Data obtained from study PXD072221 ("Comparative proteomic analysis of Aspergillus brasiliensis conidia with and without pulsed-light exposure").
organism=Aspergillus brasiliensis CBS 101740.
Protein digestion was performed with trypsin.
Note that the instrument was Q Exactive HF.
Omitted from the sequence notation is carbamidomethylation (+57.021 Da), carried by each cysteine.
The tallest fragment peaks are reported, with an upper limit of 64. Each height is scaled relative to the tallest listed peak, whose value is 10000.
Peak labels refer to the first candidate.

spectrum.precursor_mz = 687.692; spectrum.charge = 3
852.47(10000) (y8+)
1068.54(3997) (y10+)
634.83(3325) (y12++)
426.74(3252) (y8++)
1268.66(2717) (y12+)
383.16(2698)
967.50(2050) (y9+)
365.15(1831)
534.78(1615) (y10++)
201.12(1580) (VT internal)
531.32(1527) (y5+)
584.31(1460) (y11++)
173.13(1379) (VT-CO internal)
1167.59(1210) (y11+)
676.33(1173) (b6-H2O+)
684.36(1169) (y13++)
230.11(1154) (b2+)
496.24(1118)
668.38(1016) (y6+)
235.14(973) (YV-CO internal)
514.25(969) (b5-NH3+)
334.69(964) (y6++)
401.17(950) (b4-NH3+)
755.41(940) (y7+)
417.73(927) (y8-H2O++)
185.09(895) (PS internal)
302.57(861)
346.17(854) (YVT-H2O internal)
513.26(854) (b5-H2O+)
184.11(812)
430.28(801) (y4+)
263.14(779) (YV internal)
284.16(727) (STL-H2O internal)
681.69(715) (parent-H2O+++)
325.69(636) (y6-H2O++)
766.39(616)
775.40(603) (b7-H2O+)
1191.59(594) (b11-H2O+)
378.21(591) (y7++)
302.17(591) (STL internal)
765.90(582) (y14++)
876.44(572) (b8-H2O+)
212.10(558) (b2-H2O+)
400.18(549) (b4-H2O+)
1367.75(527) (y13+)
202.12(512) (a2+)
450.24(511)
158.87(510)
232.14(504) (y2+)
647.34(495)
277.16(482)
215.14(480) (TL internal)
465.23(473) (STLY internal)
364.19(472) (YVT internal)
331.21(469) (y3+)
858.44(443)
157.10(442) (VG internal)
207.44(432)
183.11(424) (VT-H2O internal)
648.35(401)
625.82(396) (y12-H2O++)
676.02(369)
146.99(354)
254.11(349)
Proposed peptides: {"QTSTLYVTVTDPSHTVVGR": "99%"}
PTMs: none
Chemical formula: C89H145N25O31
Share of listed intensity explained: 83%
Bonds covered: 14 of 18
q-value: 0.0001
Organism: Aspergillus brasiliensis
Precursor neutral mass: 2060.054 Da